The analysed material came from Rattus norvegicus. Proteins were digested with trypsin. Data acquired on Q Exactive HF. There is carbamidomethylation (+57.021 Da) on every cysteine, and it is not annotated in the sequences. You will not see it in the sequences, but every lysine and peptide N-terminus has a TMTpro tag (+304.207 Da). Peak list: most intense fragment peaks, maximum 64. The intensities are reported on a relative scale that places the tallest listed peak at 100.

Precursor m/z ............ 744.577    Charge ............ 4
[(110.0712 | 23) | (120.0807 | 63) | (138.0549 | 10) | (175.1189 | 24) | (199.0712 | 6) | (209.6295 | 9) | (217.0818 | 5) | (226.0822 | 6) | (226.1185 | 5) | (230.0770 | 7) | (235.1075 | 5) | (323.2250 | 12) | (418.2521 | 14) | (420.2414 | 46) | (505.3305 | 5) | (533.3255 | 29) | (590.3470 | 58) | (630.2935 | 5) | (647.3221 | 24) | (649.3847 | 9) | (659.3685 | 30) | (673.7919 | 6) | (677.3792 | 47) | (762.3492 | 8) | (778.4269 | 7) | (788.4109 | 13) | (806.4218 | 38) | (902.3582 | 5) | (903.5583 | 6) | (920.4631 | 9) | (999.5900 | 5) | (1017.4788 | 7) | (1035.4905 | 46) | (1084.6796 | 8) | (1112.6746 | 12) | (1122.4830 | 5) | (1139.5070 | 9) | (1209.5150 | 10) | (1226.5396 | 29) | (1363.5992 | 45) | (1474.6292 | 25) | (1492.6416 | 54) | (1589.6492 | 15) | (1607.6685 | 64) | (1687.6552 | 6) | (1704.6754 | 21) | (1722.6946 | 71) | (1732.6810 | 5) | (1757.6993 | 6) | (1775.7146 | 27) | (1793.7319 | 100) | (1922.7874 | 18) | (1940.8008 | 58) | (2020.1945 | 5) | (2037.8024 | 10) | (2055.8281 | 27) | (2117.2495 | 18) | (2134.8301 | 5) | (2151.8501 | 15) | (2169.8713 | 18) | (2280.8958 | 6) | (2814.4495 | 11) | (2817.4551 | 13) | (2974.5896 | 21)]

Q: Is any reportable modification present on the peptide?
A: No, nothing to report.

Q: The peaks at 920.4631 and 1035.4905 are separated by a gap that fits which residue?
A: The step is 115.0274; aspartate (D) has residue mass 115.0269 and matches it.

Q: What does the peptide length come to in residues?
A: 23 residues in total.

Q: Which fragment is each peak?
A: 175.12 [y1+ +R], 418.25 [y3+ +SR], 209.63 [y3++], 647.32 [y5+ +ND], 762.35 [y6+ +D], 1139.51 [y9+ +TFE], 1226.54 [y10+ +S], 1363.60 [y11+ +H], 1492.64 [y12+ +E], 1607.67 [y13+ +D], 1722.69 [y14+ +D], 1793.73 [y15+ +A], 1940.80 [y16+ +F], 2055.83 [y17+ +D], 2169.87 [y18+ +N], 420.24 [b1+ +D], 533.33 [b2+ +I], 590.35 [b3+ +G], 677.38 [b4+ +S], 806.42 [b5+ +E], 920.46 [b6+ +N], 1035.49 [b7+ +D], 630.29 [y5-NH3+], 1122.48 [y9-NH3+], 1209.52 [y10-NH3+], 673.79 [y11-NH3++], 1474.63 [y12-H2O+], 1589.65 [y13-H2O+], 1704.68 [y14-H2O+], 1775.71 [y15-H2O+], 1922.79 [y16-H2O+], 2037.80 [y17-H2O+], 2151.85 [y18-H2O+], 2280.90 [y19-H2O+], 659.37 [b4-H2O+], 788.41 [b5-H2O+], 1017.48 [b7-H2O+], 505.33 [a2+], 649.38 [a4+], 778.43 [a5+], 199.07 [int. SE-H2O], 217.08 [int. SE], 230.08 [int. ND], 110.07 [imm. H], 120.08 [imm. F]

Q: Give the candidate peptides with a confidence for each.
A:
* DIGSENDFADDEHSTFEDNDSRR, probability 99%

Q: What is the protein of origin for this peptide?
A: Sodium channel protein type 2 subunit alpha (Scn2a, P04775), residues 586 to 608; it is shared, with other genes numbering 1.